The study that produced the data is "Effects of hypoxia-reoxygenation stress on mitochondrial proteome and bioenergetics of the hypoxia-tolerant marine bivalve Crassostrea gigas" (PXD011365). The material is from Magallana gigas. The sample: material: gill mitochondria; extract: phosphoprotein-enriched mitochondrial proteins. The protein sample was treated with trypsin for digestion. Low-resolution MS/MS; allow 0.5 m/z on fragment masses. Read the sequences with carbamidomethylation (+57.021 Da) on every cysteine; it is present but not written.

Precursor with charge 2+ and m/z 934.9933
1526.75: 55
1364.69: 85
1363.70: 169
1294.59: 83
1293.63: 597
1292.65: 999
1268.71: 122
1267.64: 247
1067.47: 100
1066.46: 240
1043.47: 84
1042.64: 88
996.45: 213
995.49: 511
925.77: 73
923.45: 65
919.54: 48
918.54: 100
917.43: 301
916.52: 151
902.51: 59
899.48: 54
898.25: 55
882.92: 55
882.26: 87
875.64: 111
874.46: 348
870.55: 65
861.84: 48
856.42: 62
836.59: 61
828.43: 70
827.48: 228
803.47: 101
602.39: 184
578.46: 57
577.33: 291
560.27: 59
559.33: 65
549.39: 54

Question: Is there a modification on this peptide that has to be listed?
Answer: No, none to report.

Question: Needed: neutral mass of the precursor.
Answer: 1867.972 Da, i.e. (m/z − 1.00728) × 2.

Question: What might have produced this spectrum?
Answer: KLTYAPEAPAPQPSAEAK (confidence 99%)

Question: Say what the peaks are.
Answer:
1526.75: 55 y15
1364.69: 85 none
1363.70: 169 y14
1294.59: 83 none
1293.63: 597 y13 isotope
1292.65: 999 y13
1268.71: 122 b12 isotope
1267.64: 247 b12
1067.47: 100 y11 isotope
1066.46: 240 y11
1043.47: 84 none
1042.64: 88 b10
996.45: 213 y10 isotope
995.49: 511 y10
925.77: 73 none
923.45: 65 none
919.54: 48 none
918.54: 100 none
917.43: 301 none
916.52: 151 none
902.51: 59 none
899.48: 54 none
898.25: 55 none
882.92: 55 none
882.26: 87 none
875.64: 111 b8 isotope
874.46: 348 b8
870.55: 65 none
861.84: 48 none
856.42: 62 b8-H2O
836.59: 61 none
828.43: 70 y8 isotope
827.48: 228 y8
803.47: 101 b7
602.39: 184 y6
578.46: 57 b5 isotope
577.33: 291 b5
560.27: 59 none
559.33: 65 b5-H2O
549.39: 54 a5

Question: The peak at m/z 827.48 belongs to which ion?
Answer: At m/z 827.48 the ion is y8, which denotes the last 8 residues (PQPSAEAK), charge 1+.

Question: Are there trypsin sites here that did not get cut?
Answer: 1 altogether: after K1.

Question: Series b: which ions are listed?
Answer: b5, b7, b8, b10 and b12.

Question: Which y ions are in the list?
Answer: y6, y8, y10, y11, y13, y14 and y15.